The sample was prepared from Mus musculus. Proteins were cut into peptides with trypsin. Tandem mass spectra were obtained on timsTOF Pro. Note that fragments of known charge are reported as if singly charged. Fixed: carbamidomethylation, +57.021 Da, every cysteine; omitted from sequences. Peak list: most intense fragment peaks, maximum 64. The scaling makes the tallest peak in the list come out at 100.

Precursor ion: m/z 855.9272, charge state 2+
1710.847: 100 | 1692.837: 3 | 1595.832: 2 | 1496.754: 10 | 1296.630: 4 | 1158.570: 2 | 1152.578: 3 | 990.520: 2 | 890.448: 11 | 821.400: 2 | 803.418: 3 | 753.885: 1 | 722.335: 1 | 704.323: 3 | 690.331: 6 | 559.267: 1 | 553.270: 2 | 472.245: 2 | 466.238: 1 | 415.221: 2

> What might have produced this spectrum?
DVK(lac)GSYVSIHSSGFR
Posterior probability: 0.90

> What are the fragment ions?
* 415.221 = b3
* 466.238 = y4
* 472.245 = b4
* 553.270 = y5
* 559.267 = b5
* 690.331 = y6
* 704.323 = b6-H2O
* 722.335 = b6
* 803.418 = y7
* 821.400 = b7
* 890.448 = y8
* 1152.578 = y10
* 1158.570 = b10
* 1296.630 = y12
* 1496.754 = y13
* 1595.832 = y14
* 1710.847 = p

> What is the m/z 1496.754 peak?
m/z 1496.754 is y13: the last 13 residues (KGSYVSIHSSGFR), charge 1+.

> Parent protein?
ATP-dependent RNA helicase DDX39A (Ddx39a, Q8VDW0), residues 33 to 47; it is shared, with other genes numbering 1.